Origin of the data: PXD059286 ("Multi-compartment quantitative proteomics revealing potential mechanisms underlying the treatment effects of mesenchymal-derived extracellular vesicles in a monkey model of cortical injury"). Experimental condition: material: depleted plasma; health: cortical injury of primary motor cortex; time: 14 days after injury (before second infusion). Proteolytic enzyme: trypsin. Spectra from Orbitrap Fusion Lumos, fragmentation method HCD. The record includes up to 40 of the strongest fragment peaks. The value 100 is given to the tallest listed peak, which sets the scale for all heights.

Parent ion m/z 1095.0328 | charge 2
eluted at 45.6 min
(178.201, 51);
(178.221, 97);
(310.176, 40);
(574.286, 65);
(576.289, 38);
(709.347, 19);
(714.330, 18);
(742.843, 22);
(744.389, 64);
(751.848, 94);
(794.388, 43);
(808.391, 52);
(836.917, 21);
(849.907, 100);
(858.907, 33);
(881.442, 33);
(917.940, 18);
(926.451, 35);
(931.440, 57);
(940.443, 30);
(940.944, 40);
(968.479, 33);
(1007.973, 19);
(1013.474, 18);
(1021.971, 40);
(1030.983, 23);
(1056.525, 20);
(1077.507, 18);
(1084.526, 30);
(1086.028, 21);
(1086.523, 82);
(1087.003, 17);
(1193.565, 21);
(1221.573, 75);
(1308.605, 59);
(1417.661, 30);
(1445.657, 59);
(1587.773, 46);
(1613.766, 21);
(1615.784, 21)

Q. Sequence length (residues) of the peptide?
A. A total of 18 residues.

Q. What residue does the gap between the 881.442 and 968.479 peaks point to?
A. Observed 87.037, residue mass 87.032, matched to serine (S).

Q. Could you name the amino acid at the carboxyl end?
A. Lysine (K)

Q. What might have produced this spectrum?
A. NFASRPYTFHSHGITYYK
How sure: high, 99%

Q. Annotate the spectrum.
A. 310.176 -> y2; 574.286 -> y4; 744.389 -> y6; 881.442 -> y7; 968.479 -> y8; 1613.766 -> y13; 576.289 -> b5; 1084.526 -> b9; 1221.573 -> b10; 1308.605 -> b11; 1445.657 -> b12; 751.848 -> b13++; 1615.784 -> b14; 808.391 -> b14++; 858.907 -> b15++; 940.443 -> b16++; 1021.971 -> b17++; 714.330 -> b12-H2O++; 742.843 -> b13-H2O++; 849.907 -> b15-H2O++; 931.440 -> b16-H2O++; 1013.474 -> b17-NH3++; 1056.525 -> a9; 1417.661 -> a12; 1587.773 -> a14; 1086.028 -> parent-H2O++; 1086.523 -> parent-NH3++; 940.944 -> b16++ iso1

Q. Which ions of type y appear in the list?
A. y2, y4, y6, y7, y8 and y13.

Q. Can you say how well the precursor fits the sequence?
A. That is an error of +0.9 ppm, since the calculated m/z is 1095.0318.

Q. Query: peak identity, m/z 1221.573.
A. The peak at m/z 1221.573 belongs to b10, i.e. the first 10 residues (NFASRPYTFH), charge 1+.

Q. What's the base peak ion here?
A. The identity of the m/z 849.907 peak is b15-H2O++: the first 15 residues (NFASRPYTFHSHGIT), charge 2+ after loss of water.